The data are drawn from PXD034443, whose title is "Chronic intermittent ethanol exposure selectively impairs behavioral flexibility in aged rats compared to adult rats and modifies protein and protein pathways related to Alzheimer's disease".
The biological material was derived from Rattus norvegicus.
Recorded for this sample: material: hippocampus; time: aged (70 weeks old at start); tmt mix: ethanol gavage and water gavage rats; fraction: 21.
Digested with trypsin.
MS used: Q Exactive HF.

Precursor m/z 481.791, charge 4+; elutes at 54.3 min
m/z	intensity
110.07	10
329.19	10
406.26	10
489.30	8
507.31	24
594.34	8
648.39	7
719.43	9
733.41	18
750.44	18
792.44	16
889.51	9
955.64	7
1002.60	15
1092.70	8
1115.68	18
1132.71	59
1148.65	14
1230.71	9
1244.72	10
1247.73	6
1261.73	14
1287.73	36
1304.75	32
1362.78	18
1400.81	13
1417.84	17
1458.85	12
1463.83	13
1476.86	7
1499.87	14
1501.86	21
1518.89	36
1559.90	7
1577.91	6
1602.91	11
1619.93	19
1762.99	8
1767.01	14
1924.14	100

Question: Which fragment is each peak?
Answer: 329.19 y3, 406.26 b1, 489.30 b2-H2O, 507.31 b2, 733.41 y7-NH3, 750.44 y7, 792.44 b5, 889.51 y8-NH3, 1002.60 y9-NH3, 1115.68 y10-NH3, 1132.71 y10, 1230.71 y11-NH3, 1247.73 y11, 1287.73 y12-NH3, 1304.75 y12, 1400.81 y13-NH3, 1417.84 y13, 1501.86 y14-NH3, 1518.89 y14, 1924.14 precursor

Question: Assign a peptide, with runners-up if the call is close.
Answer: [TMTpro]-TTLGDLLRPPARPGR
Confidence in the match: 0.99

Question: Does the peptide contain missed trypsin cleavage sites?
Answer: Zero.

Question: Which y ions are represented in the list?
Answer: y3, y7, y10, y11, y12, y13 and y14.

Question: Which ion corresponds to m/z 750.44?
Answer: m/z 750.44 = y7; the last 7 residues (PPARPGR), charge 1+.

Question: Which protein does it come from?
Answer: Capping protein regulator and myosin 1 linker 2 (Carmil2, A0A8I6AF10), residues 1090 to 1104; it is shared, with other genes numbering 1.